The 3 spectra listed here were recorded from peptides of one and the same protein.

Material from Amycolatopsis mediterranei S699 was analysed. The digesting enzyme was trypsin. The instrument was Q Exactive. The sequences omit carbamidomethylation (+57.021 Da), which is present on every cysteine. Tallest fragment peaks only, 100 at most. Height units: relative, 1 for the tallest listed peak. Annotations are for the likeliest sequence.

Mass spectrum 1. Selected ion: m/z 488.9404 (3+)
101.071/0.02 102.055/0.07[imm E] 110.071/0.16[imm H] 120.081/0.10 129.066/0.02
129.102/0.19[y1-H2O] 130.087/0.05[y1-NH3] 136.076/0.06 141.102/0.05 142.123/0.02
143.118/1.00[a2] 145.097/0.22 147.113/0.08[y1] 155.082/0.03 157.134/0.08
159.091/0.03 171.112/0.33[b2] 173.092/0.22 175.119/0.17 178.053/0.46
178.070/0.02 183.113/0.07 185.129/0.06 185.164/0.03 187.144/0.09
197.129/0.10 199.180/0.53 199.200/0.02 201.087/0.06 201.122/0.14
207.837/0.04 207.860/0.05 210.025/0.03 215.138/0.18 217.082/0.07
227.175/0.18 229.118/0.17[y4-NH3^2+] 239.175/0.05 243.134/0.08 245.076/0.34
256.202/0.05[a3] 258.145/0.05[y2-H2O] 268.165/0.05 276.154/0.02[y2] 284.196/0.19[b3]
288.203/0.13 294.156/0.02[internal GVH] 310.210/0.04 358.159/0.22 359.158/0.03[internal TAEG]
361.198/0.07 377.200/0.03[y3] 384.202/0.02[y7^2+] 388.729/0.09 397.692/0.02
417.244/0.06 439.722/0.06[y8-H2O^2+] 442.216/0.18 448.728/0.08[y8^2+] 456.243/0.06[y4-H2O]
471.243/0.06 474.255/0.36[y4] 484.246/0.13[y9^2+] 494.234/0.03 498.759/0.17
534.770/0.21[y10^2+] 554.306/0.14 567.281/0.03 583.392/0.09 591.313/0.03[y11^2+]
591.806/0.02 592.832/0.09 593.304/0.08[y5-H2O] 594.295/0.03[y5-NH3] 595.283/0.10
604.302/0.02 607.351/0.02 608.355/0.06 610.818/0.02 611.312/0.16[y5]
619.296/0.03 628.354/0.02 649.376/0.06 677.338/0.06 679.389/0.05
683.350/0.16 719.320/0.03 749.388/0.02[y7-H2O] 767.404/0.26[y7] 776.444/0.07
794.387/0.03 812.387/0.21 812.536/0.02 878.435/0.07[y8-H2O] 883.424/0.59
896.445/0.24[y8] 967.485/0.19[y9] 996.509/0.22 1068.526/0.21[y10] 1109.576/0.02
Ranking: {"GILITAEGVHPTEK": 0.99}
Another precursor seems to contribute: IDELIAEEHELR, 3+, precursor 489.59. Ions: y1 175.119, y2 288.203, b3 358.159, y3 417.244, b4 471.243, y4 554.306, y5 683.350, y6 812.387, y7 883.424, y8 996.509

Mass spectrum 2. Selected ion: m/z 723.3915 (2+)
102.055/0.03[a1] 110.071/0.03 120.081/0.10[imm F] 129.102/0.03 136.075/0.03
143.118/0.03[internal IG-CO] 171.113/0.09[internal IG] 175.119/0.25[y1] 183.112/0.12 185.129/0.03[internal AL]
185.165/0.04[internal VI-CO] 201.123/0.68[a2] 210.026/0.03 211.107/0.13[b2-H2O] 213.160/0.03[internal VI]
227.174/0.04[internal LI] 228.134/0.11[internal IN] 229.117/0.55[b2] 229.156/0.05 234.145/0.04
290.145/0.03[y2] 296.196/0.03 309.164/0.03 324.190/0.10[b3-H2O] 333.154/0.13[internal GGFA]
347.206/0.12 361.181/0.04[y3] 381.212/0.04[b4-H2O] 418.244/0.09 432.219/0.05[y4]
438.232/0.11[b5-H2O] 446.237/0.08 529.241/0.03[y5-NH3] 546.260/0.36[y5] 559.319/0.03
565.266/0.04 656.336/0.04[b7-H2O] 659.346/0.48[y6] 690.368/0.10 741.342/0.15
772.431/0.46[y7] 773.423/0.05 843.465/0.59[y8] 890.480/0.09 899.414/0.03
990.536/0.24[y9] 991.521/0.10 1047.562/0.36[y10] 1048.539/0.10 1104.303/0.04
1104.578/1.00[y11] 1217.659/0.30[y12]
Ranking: {"EVIGGFALINAADR": 0.99}

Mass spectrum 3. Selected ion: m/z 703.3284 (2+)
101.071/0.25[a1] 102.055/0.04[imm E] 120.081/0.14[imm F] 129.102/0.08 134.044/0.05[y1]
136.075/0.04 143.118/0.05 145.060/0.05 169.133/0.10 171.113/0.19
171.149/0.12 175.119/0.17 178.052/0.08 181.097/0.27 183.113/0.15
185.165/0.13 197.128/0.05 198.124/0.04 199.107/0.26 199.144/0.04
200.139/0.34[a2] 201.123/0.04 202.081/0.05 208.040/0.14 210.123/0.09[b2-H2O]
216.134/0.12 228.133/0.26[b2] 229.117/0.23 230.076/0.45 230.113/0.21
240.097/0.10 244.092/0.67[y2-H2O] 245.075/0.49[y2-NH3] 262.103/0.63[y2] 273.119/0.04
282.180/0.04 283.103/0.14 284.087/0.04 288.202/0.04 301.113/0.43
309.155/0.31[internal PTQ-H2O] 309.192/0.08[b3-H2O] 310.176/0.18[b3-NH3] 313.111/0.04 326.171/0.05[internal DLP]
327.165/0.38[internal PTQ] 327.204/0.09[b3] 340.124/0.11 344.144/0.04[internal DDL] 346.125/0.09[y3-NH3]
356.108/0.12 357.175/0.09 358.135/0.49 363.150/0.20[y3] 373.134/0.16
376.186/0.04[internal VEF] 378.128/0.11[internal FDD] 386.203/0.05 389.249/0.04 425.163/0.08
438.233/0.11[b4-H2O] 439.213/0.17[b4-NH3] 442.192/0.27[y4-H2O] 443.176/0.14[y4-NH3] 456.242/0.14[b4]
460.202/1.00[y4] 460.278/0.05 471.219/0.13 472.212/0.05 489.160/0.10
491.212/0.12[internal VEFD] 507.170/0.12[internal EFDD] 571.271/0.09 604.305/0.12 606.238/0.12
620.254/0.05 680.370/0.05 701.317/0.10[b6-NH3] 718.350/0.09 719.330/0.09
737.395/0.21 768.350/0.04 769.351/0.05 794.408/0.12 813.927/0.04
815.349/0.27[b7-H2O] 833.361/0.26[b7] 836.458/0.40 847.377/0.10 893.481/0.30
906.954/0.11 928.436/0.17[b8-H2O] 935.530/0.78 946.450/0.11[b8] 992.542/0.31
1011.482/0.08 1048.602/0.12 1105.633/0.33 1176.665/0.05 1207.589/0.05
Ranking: {"QVVEFDDLPTQD": 0.99}

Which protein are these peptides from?
YCII-related domain-containing protein (RAM_10210, A0A9R0NTT3).

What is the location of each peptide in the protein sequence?
GILITAEGVHPTEK (34-47), EVIGGFALINAADR (71-84), QVVEFDDLPTQD (108-119).

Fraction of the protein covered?
34%, that is 40 of 119 residues.